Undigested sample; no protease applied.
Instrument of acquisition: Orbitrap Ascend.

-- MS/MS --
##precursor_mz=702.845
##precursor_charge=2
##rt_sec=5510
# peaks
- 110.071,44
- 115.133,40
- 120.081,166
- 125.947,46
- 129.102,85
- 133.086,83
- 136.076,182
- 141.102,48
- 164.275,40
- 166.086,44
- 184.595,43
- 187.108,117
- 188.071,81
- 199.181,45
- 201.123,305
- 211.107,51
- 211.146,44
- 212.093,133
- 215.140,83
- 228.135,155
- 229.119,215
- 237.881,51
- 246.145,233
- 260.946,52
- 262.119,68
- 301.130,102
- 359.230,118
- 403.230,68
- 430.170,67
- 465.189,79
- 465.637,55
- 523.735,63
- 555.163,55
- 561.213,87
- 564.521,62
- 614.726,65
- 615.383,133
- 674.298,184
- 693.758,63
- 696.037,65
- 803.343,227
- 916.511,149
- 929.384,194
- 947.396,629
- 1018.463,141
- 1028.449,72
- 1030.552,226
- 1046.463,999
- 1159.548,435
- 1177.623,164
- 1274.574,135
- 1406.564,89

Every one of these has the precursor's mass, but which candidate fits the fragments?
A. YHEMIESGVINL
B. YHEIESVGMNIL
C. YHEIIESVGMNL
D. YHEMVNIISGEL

Candidate A, YHEMIESGVINL.

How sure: 99%
Annotation:
* 110.071 = imm H
* 136.076 = imm Y
* 228.135 = y2-H2O
* 229.119 = y2-NH3
* 246.145 = y2
* 301.130 = b2
* 359.230 = y3
* 430.170 = b3
* 523.735 = b9++
* 561.213 = b4
* 674.298 = b5
* 803.343 = b6
* 929.384 = b8-H2O
* 947.396 = b8
* 1018.463 = a9
* 1028.449 = b9-H2O
* 1046.463 = b9
* 1159.548 = b10